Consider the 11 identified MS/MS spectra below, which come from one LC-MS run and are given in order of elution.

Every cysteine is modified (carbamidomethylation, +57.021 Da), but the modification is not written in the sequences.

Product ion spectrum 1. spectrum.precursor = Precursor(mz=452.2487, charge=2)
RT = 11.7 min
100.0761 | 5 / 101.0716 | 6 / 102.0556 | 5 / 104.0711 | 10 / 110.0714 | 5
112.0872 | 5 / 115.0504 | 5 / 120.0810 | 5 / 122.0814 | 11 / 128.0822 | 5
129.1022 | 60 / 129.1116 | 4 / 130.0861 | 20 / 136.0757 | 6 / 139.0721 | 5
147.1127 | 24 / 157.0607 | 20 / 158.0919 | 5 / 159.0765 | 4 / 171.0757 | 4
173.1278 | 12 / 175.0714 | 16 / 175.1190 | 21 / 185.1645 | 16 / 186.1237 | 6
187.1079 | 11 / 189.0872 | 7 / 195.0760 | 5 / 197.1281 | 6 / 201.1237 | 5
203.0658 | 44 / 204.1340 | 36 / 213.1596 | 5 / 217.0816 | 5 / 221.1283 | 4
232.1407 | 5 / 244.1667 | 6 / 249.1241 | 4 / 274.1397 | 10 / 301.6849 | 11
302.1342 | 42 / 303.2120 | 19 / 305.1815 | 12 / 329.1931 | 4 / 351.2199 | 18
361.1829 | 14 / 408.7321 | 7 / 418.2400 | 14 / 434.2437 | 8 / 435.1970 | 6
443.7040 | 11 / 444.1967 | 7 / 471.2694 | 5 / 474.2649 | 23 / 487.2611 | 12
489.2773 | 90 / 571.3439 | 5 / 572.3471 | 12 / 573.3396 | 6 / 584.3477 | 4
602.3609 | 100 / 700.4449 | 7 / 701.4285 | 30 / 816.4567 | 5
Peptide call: SDVLADRK - secure
Matched peaks:
| m/z | ion |
|---|---|
| 147.1127 | y(1) |
| 303.2120 | y(2) |
| 418.2400 | y(3) |
| 489.2773 | y(4) |
| 602.3609 | y(5) |
| 301.6849 | y(5)^2 |
| 701.4285 | y(6) |
| 351.2199 | y(6)^2 |
| 816.4567 | y(7) |
| 408.7321 | y(7)^2 |
| 203.0658 | b(2) |
| 302.1342 | b(3) |
| 129.1022 | y(1)-18 |
| 130.0861 | y(1)-17 |
| 471.2694 | y(4)-18 |
| 584.3477 | y(5)-18 |
| 175.0714 | a(2) |
| 274.1397 | a(3) |
| 185.1645 | int. VL-28 |
| 213.1596 | int. VL |
| 112.0872 | imm. R-17 |
| 129.1116 | imm. R |

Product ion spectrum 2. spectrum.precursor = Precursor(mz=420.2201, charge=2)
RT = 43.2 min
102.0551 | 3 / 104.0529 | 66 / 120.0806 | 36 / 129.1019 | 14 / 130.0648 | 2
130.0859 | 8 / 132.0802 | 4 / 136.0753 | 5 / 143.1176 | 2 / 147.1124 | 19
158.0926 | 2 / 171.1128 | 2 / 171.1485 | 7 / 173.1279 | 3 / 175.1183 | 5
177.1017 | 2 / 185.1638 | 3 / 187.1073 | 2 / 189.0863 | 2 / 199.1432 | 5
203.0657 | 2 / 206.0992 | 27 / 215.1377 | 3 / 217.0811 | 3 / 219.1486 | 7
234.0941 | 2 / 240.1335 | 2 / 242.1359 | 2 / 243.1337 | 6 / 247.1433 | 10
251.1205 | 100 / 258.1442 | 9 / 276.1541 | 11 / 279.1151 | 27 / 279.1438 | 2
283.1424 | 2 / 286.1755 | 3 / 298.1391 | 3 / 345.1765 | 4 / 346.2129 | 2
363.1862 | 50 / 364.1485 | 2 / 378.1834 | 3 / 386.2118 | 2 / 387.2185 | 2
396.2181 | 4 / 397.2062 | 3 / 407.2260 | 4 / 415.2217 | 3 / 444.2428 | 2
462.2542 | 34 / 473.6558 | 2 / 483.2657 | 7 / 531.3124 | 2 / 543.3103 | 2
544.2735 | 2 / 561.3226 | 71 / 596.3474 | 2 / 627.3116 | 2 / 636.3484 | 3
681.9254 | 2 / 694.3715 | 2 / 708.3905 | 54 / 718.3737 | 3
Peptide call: MFVVSEK - secure
Matched peaks:
| m/z | ion |
|---|---|
| 147.1124 | y(1) |
| 276.1541 | y(2) |
| 363.1862 | y(3) |
| 462.2542 | y(4) |
| 561.3226 | y(5) |
| 708.3905 | y(6) |
| 279.1151 | b(2) |
| 378.1834 | b(3) |
| 129.1019 | y(1)-18 |
| 130.0859 | y(1)-17 |
| 258.1442 | y(2)-18 |
| 345.1765 | y(3)-18 |
| 444.2428 | y(4)-18 |
| 543.3103 | y(5)-18 |
| 251.1205 | a(2) |
| 171.1485 | int. VV-28 |
| 187.1073 | int. VS |
| 189.0863 | int. SE-28 |
| 199.1432 | int. VV |
| 217.0811 | int. SE |
| 219.1486 | int. FV-28 |
| 247.1433 | int. FV |
| 286.1755 | int. VVS |
| 346.2129 | int. FVV |
| 102.0551 | imm. E |
| 104.0529 | imm. M |
| 120.0806 | imm. F |

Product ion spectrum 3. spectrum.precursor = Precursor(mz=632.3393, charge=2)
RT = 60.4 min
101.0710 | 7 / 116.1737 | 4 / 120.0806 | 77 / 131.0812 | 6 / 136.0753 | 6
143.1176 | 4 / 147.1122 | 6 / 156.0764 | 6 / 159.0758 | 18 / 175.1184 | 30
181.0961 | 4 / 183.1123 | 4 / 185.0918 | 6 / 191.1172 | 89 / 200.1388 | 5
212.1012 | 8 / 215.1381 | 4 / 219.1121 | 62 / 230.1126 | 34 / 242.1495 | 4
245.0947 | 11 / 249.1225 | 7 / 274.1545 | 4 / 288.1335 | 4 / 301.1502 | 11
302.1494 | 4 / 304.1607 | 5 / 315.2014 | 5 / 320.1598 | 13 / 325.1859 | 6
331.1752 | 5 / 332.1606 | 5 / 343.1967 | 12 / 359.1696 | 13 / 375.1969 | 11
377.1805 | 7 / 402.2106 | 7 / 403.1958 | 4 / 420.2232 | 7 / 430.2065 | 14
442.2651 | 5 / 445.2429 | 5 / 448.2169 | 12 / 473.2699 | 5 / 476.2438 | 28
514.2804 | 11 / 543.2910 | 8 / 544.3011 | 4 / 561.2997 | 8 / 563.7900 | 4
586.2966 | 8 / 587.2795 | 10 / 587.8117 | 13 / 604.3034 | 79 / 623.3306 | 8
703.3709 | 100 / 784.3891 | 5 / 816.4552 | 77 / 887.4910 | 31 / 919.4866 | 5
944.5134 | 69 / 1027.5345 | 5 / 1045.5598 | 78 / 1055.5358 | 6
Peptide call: AFTGALVQTAER - secure
Matched peaks:
| m/z | ion |
|---|---|
| 175.1184 | y(1) |
| 304.1607 | y(2) |
| 375.1969 | y(3) |
| 476.2438 | y(4) |
| 604.3034 | y(5) |
| 703.3709 | y(6) |
| 816.4552 | y(7) |
| 887.4910 | y(8) |
| 944.5134 | y(9) |
| 1045.5598 | y(10) |
| 219.1121 | b(2) |
| 320.1598 | b(3) |
| 377.1805 | b(4) |
| 448.2169 | b(5) |
| 561.2997 | b(6) |
| 586.2966 | y(5)-18 |
| 587.2795 | y(5)-17 |
| 514.2804 | y(10)-18^2 |
| 587.8117 | y(11)-18^2 |
| 302.1494 | b(3)-18 |
| 359.1696 | b(4)-18 |
| 430.2065 | b(5)-18 |
| 543.2910 | b(6)-18 |
| 191.1172 | a(2) |
| 420.2232 | a(5) |
| 623.3306 | prec-18^2 |
| 131.0812 | int. TG-28 |
| 159.0758 | int. TG |
| 212.1012 | int. QT-18 |
| 230.1126 | int. QT |
| 242.1495 | int. GAL |
| 249.1225 | int. FT |
| 301.1502 | int. QTA |
| 343.1967 | int. TGAL |
| 442.2651 | int. LVQT |
| 101.0710 | imm. Q |
| 120.0806 | imm. F |

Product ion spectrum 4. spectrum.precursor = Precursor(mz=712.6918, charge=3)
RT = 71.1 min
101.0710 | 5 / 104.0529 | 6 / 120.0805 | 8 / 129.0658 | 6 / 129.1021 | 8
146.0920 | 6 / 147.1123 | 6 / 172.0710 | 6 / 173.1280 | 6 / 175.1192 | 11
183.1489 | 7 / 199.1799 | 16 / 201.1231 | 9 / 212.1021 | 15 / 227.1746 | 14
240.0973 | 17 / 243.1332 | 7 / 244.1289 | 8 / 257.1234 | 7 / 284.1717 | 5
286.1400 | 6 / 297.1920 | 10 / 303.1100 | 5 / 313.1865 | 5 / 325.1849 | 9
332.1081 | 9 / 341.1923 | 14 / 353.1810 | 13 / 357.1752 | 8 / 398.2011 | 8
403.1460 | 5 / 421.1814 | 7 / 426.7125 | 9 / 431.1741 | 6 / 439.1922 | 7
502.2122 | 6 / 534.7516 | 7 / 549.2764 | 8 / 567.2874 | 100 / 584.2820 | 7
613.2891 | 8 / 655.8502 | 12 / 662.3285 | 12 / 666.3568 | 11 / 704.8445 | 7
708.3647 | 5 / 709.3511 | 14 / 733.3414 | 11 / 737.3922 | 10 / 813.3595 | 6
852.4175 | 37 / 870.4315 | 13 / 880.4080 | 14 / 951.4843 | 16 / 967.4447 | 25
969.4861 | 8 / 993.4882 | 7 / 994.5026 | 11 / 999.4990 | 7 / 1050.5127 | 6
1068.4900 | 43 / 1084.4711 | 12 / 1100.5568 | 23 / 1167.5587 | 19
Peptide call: QQLENLSGVVTDDAVPEGHK - secure
Matched peaks:
| m/z | ion |
|---|---|
| 147.1123 | y(1) |
| 284.1717 | y(2) |
| 341.1923 | y(3) |
| 567.2874 | y(5) |
| 666.3568 | y(6) |
| 737.3922 | y(7) |
| 852.4175 | y(8) |
| 426.7125 | y(8)^2 |
| 967.4447 | y(9) |
| 1068.4900 | y(10) |
| 534.7516 | y(10)^2 |
| 1167.5587 | y(11) |
| 584.2820 | y(11)^2 |
| 662.3285 | y(13)^2 |
| 257.1234 | b(2) |
| 613.2891 | b(5) |
| 870.4315 | b(8) |
| 129.1021 | y(1)-18 |
| 549.2764 | y(5)-18 |
| 240.0973 | b(2)-17 |
| 353.1810 | b(3)-17 |
| 708.3647 | b(6)-18 |
| 709.3511 | b(6)-17 |
| 951.4843 | b(9)-18 |
| 101.0710 | a(1) |
| 173.1280 | int. LS-28 |
| 201.1231 | int. LS |
| 243.1332 | int. LE |
| 244.1289 | int. SGV |
| 286.1400 | int. DAV |
| 332.1081 | int. TDD |
| 357.1752 | int. LEN |
| 403.1460 | int. TDDA |
| 421.1814 | int. PEGH |
| 431.1741 | int. VTDD |

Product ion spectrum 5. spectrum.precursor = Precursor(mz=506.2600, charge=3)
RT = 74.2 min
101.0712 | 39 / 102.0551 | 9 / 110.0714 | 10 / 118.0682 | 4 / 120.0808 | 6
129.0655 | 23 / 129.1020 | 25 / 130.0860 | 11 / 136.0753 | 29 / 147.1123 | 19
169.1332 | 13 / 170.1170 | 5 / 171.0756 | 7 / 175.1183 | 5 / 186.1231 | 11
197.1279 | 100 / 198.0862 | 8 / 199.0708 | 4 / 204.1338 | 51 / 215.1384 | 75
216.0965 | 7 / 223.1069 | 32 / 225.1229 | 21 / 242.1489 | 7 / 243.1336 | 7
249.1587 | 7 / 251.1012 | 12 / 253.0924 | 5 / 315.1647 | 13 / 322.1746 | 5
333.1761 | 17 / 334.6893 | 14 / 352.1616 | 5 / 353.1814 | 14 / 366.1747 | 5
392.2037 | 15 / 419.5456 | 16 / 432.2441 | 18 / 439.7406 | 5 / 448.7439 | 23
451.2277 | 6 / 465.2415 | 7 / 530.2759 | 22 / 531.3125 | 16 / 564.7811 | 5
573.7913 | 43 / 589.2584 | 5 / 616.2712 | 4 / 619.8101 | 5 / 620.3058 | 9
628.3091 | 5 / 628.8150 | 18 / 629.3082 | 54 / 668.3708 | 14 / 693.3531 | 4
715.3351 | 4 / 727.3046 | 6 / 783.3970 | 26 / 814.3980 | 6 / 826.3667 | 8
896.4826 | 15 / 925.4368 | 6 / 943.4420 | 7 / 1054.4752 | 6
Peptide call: EIQSYLDHVVEGK - secure
Matched peaks:
| m/z | ion |
|---|---|
| 147.1123 | y(1) |
| 204.1338 | y(2) |
| 333.1761 | y(3) |
| 432.2441 | y(4) |
| 531.3125 | y(5) |
| 668.3708 | y(6) |
| 334.6893 | y(6)^2 |
| 783.3970 | y(7) |
| 392.2037 | y(7)^2 |
| 896.4826 | y(8) |
| 448.7439 | y(8)^2 |
| 530.2759 | y(9)^2 |
| 573.7913 | y(10)^2 |
| 243.1336 | b(2) |
| 129.1020 | y(1)-18 |
| 130.0860 | y(1)-17 |
| 186.1231 | y(2)-18 |
| 315.1647 | y(3)-18 |
| 439.7406 | y(8)-18^2 |
| 564.7811 | y(10)-18^2 |
| 628.8150 | y(11)-18^2 |
| 629.3082 | y(11)-17^2 |
| 225.1229 | b(2)-18 |
| 353.1814 | b(3)-18 |
| 102.0551 | a(1) |
| 215.1384 | a(2) |
| 198.0862 | int. QS-18 |
| 216.0965 | int. QS |
| 223.1069 | int. SY-28 |
| 242.1489 | int. IQ |
| 251.1012 | int. SY |
| 253.0924 | int. DH |
| 352.1616 | int. DHV |
| 366.1747 | int. LDH |
| 451.2277 | int. DHVV |
| 465.2415 | int. LDHV |
| 101.0712 | imm. Q |
| 110.0714 | imm. H |
| 136.0753 | imm. Y |

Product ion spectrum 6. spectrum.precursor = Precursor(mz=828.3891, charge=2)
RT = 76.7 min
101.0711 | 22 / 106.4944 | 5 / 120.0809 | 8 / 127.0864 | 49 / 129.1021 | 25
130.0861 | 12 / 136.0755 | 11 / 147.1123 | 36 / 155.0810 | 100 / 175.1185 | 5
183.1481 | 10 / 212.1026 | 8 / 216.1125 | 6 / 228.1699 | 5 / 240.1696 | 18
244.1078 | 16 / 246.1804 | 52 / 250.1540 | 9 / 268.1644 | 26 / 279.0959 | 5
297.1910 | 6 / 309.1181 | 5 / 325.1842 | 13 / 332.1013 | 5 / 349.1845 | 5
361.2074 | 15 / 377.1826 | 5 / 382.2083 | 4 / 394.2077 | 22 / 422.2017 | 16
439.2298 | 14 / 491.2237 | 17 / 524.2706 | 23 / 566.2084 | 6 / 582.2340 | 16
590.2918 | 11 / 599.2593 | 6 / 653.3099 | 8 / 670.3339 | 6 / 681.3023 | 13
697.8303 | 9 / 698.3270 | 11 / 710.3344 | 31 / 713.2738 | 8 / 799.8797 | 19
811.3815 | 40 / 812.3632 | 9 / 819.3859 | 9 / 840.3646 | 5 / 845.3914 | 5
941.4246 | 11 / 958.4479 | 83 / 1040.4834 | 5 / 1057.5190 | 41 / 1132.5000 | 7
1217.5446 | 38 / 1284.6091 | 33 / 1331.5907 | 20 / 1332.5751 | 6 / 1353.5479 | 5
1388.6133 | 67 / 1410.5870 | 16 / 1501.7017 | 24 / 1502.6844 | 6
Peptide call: GPLGNCVFTGEYDVK - secure
Matched peaks:
| m/z | ion |
|---|---|
| 147.1123 | y(1) |
| 246.1804 | y(2) |
| 361.2074 | y(3) |
| 524.2706 | y(4) |
| 653.3099 | y(5) |
| 710.3344 | y(6) |
| 811.3815 | y(7) |
| 958.4479 | y(8) |
| 1057.5190 | y(9) |
| 1217.5446 | y(10) |
| 1331.5907 | y(11) |
| 1388.6133 | y(12) |
| 1501.7017 | y(13) |
| 799.8797 | y(14)^2 |
| 155.0810 | b(2) |
| 268.1644 | b(3) |
| 325.1842 | b(4) |
| 439.2298 | b(5) |
| 599.2593 | b(6) |
| 698.3270 | b(7) |
| 845.3914 | b(8) |
| 1132.5000 | b(11) |
| 1410.5870 | b(13) |
| 129.1021 | y(1)-18 |
| 130.0861 | y(1)-17 |
| 228.1699 | y(2)-18 |
| 941.4246 | y(8)-17 |
| 1040.4834 | y(9)-17 |
| 250.1540 | b(3)-18 |
| 422.2017 | b(5)-17 |
| 582.2340 | b(6)-17 |
| 681.3023 | b(7)-17 |
| 127.0864 | a(2) |
| 240.1696 | a(3) |
| 297.1910 | a(4) |
| 670.3339 | a(7) |
| 819.3859 | prec-18^2 |
| 279.0959 | int. YD |
| 332.1013 | int. GNC |
| 382.2083 | int. PLGN |
| 120.0809 | imm. F |
| 136.0755 | imm. Y |

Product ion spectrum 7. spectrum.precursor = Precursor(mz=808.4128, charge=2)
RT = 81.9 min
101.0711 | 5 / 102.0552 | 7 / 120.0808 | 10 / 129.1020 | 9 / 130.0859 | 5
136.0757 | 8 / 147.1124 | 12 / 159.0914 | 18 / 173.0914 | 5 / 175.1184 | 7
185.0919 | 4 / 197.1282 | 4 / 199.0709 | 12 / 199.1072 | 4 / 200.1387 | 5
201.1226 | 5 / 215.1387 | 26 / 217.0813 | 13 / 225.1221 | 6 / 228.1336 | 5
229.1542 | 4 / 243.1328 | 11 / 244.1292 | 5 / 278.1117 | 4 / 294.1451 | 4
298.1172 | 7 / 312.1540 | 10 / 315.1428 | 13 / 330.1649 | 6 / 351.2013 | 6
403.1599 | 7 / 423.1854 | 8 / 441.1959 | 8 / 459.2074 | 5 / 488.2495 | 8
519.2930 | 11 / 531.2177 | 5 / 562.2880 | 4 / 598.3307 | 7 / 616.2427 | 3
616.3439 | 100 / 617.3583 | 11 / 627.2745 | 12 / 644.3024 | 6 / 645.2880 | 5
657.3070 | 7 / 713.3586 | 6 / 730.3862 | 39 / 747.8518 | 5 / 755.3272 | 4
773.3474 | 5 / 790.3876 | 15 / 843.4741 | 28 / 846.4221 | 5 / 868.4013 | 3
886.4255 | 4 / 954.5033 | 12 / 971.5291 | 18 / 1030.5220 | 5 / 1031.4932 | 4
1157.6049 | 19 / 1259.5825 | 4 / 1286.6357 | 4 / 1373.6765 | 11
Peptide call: ELSEWQINPPAGFK - secure
Matched peaks:
| m/z | ion |
|---|---|
| 147.1124 | y(1) |
| 351.2013 | y(3) |
| 519.2930 | y(5) |
| 616.3439 | y(6) |
| 730.3862 | y(7) |
| 843.4741 | y(8) |
| 971.5291 | y(9) |
| 1157.6049 | y(10) |
| 1286.6357 | y(11) |
| 1373.6765 | y(12) |
| 243.1328 | b(2) |
| 330.1649 | b(3) |
| 459.2074 | b(4) |
| 645.2880 | b(5) |
| 773.3474 | b(6) |
| 886.4255 | b(7) |
| 129.1020 | y(1)-18 |
| 130.0859 | y(1)-17 |
| 713.3586 | y(7)-17 |
| 954.5033 | y(9)-17 |
| 225.1221 | b(2)-18 |
| 312.1540 | b(3)-18 |
| 441.1959 | b(4)-18 |
| 627.2745 | b(5)-18 |
| 755.3272 | b(6)-18 |
| 102.0552 | a(1) |
| 215.1387 | a(2) |
| 199.0709 | int. SE-18 |
| 200.1387 | int. IN-28 |
| 201.1226 | int. LS |
| 217.0813 | int. SE |
| 228.1336 | int. IN |
| 315.1428 | int. WQ |
| 403.1599 | int. SEW |
| 531.2177 | int. SEWQ |
| 101.0711 | imm. Q |
| 120.0808 | imm. F |
| 159.0914 | imm. W |

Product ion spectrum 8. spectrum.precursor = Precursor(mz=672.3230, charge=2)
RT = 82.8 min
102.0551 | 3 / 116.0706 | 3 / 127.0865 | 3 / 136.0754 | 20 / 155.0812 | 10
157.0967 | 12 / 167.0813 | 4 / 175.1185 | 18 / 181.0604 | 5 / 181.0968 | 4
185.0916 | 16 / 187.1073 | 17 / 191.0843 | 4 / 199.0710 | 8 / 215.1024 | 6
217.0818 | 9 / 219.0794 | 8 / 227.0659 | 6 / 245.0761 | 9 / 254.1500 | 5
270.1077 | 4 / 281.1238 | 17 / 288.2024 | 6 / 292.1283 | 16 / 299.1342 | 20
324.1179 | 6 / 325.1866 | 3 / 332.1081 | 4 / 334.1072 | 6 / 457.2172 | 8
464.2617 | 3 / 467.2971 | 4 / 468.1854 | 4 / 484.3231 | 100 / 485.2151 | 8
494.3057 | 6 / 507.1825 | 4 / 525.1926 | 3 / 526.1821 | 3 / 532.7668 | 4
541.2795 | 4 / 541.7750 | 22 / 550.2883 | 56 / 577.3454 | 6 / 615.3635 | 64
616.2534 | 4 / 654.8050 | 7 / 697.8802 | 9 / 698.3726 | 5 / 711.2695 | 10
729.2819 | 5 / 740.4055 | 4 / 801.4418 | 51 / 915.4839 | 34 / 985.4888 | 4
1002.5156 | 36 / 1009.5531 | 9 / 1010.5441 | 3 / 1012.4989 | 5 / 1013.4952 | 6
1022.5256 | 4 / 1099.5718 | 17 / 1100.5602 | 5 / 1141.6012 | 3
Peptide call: EDPSNWMPVLR - secure
Matched peaks:
| m/z | ion |
|---|---|
| 175.1185 | y(1) |
| 288.2024 | y(2) |
| 484.3231 | y(4) |
| 615.3635 | y(5) |
| 801.4418 | y(6) |
| 915.4839 | y(7) |
| 1002.5156 | y(8) |
| 1099.5718 | y(9) |
| 550.2883 | y(9)^2 |
| 245.0761 | b(2) |
| 729.2819 | b(6) |
| 467.2971 | y(4)-17 |
| 985.4888 | y(8)-17 |
| 541.2795 | y(9)-18^2 |
| 541.7750 | y(9)-17^2 |
| 227.0659 | b(2)-18 |
| 324.1179 | b(3)-18 |
| 525.1926 | b(5)-18 |
| 526.1821 | b(5)-17 |
| 711.2695 | b(6)-18 |
| 102.0551 | a(1) |
| 217.0818 | a(2) |
| 157.0967 | int. PS-28 |
| 167.0813 | int. PS-18 |
| 185.0916 | int. PS |
| 281.1238 | int. PSN-18 |
| 299.1342 | int. PSN |
| 485.2151 | int. PSNW |
| 616.2534 | int. PSNWM |

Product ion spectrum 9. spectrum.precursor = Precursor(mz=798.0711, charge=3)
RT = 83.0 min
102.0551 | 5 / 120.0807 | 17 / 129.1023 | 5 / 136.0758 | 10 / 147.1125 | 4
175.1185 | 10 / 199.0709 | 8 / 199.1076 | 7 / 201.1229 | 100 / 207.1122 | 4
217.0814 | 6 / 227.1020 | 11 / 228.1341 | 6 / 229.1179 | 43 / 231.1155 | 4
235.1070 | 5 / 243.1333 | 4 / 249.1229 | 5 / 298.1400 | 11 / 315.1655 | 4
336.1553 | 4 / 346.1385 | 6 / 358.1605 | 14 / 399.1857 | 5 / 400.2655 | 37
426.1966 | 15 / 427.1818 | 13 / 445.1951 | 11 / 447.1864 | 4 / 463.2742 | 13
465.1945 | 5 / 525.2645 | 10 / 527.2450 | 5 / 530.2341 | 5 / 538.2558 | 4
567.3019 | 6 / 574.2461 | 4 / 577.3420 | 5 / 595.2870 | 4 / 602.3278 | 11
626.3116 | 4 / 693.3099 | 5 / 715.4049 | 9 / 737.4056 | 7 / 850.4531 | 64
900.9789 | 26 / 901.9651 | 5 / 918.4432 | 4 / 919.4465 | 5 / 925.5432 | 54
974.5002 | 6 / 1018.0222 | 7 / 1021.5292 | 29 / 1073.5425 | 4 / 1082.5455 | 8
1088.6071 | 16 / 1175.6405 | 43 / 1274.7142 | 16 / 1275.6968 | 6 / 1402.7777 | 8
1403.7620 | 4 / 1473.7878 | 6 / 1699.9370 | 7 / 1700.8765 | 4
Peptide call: DIESFTPEAQVSYPIISDPKR - secure
Matched peaks:
| m/z | ion |
|---|---|
| 175.1185 | y(1) |
| 400.2655 | y(3) |
| 602.3278 | y(5) |
| 715.4049 | y(6) |
| 925.5432 | y(8) |
| 463.2742 | y(8)^2 |
| 1088.6071 | y(9) |
| 1175.6405 | y(10) |
| 1274.7142 | y(11) |
| 1402.7777 | y(12) |
| 1473.7878 | y(13) |
| 737.4056 | y(13)^2 |
| 850.4531 | y(15)^2 |
| 900.9789 | y(16)^2 |
| 974.5002 | y(17)^2 |
| 1018.0222 | y(18)^2 |
| 1082.5455 | y(19)^2 |
| 229.1179 | b(2) |
| 358.1605 | b(3) |
| 445.1951 | b(4) |
| 693.3099 | b(6) |
| 1073.5425 | y(19)-18^2 |
| 427.1818 | b(4)-18 |
| 574.2461 | b(5)-18 |
| 201.1229 | a(2) |
| 199.0709 | int. ES-18 |
| 199.1076 | int. TP |
| 207.1122 | int. SF-28 |
| 217.0814 | int. ES |
| 227.1020 | int. PE |
| 228.1341 | int. QV |
| 235.1070 | int. SF |
| 243.1333 | int. IE |
| 249.1229 | int. FT |
| 298.1400 | int. PEA |
| 315.1655 | int. QVS |
| 336.1553 | int. SFT |
| 399.1857 | int. TPEA |
| 426.1966 | int. PEAQ |
| 465.1945 | int. ESFT |
| 525.2645 | int. PEAQV |
| 102.0551 | imm. E |
| 120.0807 | imm. F |
| 136.0758 | imm. Y |

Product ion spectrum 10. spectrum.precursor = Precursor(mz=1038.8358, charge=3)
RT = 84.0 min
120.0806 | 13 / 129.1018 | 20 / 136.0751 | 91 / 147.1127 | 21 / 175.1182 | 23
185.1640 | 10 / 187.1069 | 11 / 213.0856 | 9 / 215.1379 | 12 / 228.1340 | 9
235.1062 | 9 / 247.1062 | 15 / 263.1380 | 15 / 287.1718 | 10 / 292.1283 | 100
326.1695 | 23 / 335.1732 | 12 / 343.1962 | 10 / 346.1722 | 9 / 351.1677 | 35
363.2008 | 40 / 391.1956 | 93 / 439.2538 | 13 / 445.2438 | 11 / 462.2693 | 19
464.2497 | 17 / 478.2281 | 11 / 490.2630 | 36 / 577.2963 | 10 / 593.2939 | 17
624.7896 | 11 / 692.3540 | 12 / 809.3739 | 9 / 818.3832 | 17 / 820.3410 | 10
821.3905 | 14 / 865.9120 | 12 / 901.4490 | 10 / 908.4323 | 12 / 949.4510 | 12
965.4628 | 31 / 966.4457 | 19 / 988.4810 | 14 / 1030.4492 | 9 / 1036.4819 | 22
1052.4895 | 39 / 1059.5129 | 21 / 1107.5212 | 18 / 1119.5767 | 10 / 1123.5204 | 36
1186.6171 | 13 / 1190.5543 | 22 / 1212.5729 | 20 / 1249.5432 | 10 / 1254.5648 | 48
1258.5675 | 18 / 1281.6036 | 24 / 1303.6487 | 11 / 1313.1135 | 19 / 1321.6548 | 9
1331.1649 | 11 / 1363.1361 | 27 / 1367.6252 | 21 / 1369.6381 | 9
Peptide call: GAYVVSDNSSSNKPDLIIMASGSEVEIGM(+15.99)K - probable
Matched peaks:
| m/z | ion |
|---|---|
| 147.1127 | y(1) |
| 351.1677 | y(3) |
| 464.2497 | y(4) |
| 593.2939 | y(5) |
| 692.3540 | y(6) |
| 908.4323 | y(8) |
| 965.4628 | y(9) |
| 1052.4895 | y(10) |
| 1123.5204 | y(11) |
| 1254.5648 | y(12) |
| 1313.1135 | y(25)^2 |
| 292.1283 | b(3) |
| 391.1956 | b(4) |
| 490.2630 | b(5) |
| 577.2963 | b(6) |
| 129.1018 | y(1)-18 |
| 287.1718 | y(3)-64 |
| 1303.6487 | y(13)-64 |
| 1059.5129 | y(20)-17^2 |
| 809.3739 | b(16)-17^2 |
| 865.9120 | b(17)-17^2 |
| 363.2008 | a(4) |
| 462.2693 | a(5) |
| 187.1069 | int. VS |
| 213.0856 | int. PD |
| 235.1062 | int. AY |
| 263.1380 | int. YV |
| 326.1695 | int. PDL |
| 439.2538 | int. PDLI |
| 136.0751 | imm. Y |

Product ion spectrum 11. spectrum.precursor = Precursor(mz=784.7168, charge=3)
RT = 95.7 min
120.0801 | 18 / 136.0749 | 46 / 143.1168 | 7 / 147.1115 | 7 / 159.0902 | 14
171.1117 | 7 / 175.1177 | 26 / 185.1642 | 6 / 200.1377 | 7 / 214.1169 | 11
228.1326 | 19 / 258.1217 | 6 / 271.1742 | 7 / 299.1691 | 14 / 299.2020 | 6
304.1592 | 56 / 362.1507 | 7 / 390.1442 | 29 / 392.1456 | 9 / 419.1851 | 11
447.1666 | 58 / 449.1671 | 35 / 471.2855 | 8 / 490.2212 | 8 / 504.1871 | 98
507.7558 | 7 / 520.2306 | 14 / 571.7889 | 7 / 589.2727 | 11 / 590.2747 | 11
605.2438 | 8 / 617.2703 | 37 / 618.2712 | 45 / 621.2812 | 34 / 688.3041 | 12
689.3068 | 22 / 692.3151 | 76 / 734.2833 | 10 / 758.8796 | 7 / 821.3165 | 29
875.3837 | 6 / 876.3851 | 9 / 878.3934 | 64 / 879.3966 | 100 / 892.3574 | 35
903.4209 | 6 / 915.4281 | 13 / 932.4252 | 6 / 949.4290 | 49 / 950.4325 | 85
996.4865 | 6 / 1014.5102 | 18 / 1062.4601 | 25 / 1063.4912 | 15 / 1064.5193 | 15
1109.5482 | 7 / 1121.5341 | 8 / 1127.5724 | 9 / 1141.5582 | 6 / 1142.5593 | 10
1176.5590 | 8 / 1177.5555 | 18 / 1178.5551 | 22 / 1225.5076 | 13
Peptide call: TPSGTSIVGDVLYGIASEDEEGR - probable
Matched peaks:
| m/z | ion |
|---|---|
| 175.1177 | y(1) |
| 490.2212 | y(4) |
| 605.2438 | y(5) |
| 734.2833 | y(6) |
| 821.3165 | y(7) |
| 892.3574 | y(8) |
| 1062.4601 | y(10) |
| 1225.5076 | y(11) |
| 915.4281 | b(10) |
| 1014.5102 | b(11) |
| 1127.5724 | b(12) |
| 996.4865 | b(11)-18 |
| 171.1117 | a(2) |
| 136.0749 | imm. Y |

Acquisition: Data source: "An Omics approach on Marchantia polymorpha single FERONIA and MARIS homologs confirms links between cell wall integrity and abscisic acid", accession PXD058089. The material is from Marchantia polymorpha. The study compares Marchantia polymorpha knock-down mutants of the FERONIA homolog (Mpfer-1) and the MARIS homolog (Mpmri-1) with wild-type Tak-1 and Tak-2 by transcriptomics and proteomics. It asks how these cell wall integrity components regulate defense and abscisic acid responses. The sample: run type: fraction series; material: thallus with rhizoids; pooled conditions: Tak-1, Tak-2, Mpfer-1, Mpmri-1; extract: strong cation exchange fractionation; fraction: SCX fraction 6. Cleaved with trypsin. Mass spectrometer Q Exactive Plus, fragmentation HCD.